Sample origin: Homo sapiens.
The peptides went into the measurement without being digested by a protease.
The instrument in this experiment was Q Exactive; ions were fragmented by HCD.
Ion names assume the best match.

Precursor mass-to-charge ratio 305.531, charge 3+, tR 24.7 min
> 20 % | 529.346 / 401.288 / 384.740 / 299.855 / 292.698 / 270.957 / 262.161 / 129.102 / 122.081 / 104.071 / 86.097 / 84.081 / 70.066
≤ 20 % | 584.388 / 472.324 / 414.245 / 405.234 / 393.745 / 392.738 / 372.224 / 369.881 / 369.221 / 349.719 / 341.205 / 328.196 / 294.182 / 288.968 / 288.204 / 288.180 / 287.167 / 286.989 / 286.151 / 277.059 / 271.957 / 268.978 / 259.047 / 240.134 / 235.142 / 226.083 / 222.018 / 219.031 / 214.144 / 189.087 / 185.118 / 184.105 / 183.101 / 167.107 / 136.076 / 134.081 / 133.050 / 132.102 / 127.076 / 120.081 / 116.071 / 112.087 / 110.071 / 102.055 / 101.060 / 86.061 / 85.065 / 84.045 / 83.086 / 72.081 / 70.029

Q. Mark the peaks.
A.
ion	m/z
imm. E-H2O	84.045
imm. K-NH3	84.081
imm. L/I	86.097
imm. E	102.055
imm. R-NH3	112.087
y1	132.102
b2-H2O	240.134
y2	288.204
precursor-NH3+++	299.855
y7-H2O++	384.740
y7++	393.745
y3	401.288
y4	472.324
y5	529.346

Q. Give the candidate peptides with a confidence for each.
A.
1. KEKGAIRL - confident, 99%

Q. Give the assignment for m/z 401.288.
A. Identity of m/z 401.288: y3 - the last 3 residues (IRL), charge 1+.

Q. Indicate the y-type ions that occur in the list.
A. y1, y2, y3, y4, y5 and y7.

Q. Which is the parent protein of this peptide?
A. Ran-specific GTPase-activating protein (RANBP1, P43487), residues 81 to 88.